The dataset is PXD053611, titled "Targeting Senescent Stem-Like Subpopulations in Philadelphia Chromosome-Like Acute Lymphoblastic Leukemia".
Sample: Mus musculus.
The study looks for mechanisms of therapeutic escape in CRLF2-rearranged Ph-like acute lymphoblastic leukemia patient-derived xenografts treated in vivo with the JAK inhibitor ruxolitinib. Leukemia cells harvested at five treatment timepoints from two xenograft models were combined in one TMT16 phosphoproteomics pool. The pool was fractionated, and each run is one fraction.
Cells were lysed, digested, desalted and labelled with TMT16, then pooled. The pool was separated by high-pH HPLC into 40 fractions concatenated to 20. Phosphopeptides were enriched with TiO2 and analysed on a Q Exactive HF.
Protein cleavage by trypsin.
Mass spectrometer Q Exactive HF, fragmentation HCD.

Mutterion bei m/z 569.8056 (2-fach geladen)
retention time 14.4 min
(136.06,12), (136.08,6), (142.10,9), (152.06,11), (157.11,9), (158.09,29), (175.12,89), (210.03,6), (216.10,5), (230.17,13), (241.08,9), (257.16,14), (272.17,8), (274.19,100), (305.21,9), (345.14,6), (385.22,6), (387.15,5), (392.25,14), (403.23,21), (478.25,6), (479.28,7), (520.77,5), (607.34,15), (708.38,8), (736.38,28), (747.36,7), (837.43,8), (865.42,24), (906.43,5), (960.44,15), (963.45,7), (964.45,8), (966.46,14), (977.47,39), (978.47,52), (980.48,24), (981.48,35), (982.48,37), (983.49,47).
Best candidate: [TMTpro]-SSQEEVR
Estimated probability: 0.99
Other candidates: -
Chemical formula: C40[13C]7H80N12[15N]2O18
Calculated monoisotopic mass: 1137.5951 Da
Error: +1.4 ppm
Matched intensity: 52%
Measured neutral mass: 1137.597 Da
Order not fixed by the main ion series: none
Assignments: y1 +R (175.12), y2 +V (274.19), y3 +E (403.23), y6 +SQE (747.36), b1 +[TMTpro]-S (392.25), b2 +S (479.28), b3 +Q (607.34), b4 +E (736.38), b5 +E (865.42), y1-H2O (157.11), y1-NH3 (158.09), y2-NH3 (257.16), y3-H2O (385.22), a4 (708.38), a5 (837.43), internal-SQ (216.10), internal-SQE (345.14), internal-QEE (387.15), intact tag (305.21)